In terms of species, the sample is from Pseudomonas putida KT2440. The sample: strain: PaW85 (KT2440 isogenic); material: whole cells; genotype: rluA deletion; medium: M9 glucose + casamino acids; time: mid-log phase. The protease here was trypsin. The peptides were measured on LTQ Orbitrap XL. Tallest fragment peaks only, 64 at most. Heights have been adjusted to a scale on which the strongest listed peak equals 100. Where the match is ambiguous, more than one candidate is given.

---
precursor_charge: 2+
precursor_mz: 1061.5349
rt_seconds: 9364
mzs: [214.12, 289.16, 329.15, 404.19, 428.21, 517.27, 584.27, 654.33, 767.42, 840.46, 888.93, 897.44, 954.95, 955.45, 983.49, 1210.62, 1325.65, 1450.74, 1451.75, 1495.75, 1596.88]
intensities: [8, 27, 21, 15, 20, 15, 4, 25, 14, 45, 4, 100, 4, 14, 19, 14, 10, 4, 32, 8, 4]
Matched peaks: y3 +GGR (289.16), y4 +D (404.19), y5 +L (517.27), y6 +H (654.33), y7 +L (767.42), y9 +TD (983.49), y11 +QV (1210.62), y12 +D (1325.65), y14 +GL (1495.75), y17++ +PNS (897.44), y18++ +D (954.95), y17-NH3++ (888.93), internal-PNSGLD (584.27), y18++ isotope (955.45)
Suggested sequence: VIDPNSGLDQVTDLHLDGGR isolated at M+1
ID confidence: fairly high
Runners-up: none in contention
Modified residues: none | Intensity explained: 67% | Cleavages seen: 11 of 19